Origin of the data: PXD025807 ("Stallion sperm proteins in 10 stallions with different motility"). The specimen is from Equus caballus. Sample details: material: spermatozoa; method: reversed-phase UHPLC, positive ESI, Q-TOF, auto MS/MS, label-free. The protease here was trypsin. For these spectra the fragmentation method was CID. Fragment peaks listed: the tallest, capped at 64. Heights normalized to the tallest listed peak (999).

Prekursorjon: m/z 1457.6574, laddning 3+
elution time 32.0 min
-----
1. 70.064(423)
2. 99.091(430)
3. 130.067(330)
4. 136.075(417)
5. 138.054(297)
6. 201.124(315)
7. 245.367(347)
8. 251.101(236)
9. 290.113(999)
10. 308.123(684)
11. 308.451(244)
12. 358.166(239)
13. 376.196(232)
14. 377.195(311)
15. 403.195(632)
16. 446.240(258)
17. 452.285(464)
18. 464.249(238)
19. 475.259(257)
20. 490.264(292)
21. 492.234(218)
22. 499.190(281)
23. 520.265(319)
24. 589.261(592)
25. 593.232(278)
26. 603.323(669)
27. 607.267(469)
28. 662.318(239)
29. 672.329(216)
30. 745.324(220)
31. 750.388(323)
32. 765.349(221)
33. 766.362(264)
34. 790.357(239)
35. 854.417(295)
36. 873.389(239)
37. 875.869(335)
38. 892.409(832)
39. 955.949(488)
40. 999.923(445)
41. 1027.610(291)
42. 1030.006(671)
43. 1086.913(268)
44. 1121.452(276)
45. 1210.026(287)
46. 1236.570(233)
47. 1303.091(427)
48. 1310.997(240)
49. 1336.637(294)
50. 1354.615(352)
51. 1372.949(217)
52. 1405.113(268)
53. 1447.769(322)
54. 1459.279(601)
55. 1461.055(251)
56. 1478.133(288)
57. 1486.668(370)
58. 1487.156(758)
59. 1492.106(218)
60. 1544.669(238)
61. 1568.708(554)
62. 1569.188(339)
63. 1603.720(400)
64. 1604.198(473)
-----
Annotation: imm. Y = 136.075 | b3-H2O = 290.113 | b3 = 308.123 | y3 = 376.196 | b4-H2O = 403.195 | int GIFQ = 446.240 | y4 = 475.259 | b6-H2O = 589.261 | y5 = 603.323 | b6 = 607.267 | y6 = 750.388 | b8 = 892.409 | b11 = 1236.570 | y12 = 1336.637 | y26²⁺ = 1354.615 | y28-NH3²⁺ = 1478.133 | y28²⁺ = 1486.668 | b13-H2O = 1544.669 | y30²⁺ = 1603.720
Ranking:
- GYSLADWVC(cam)LAYYTSGFNTAAVDHEADGSTNNGIFQVNSR, 0.90
Molecular formula: C191H276N52O65S
Intensity explained: 36%
Cleavages seen: 12 of 39
From protein: Sperm acrosome membrane-associated protein 3 (SPACA3, F7AAD0)
Observed mass: 4369.950 Da
Residues the ladder does not order: G1-S3, L4-D6, W7-V8, C9-L10, Y13-T14, S15-G28, S29-I34, N38-R40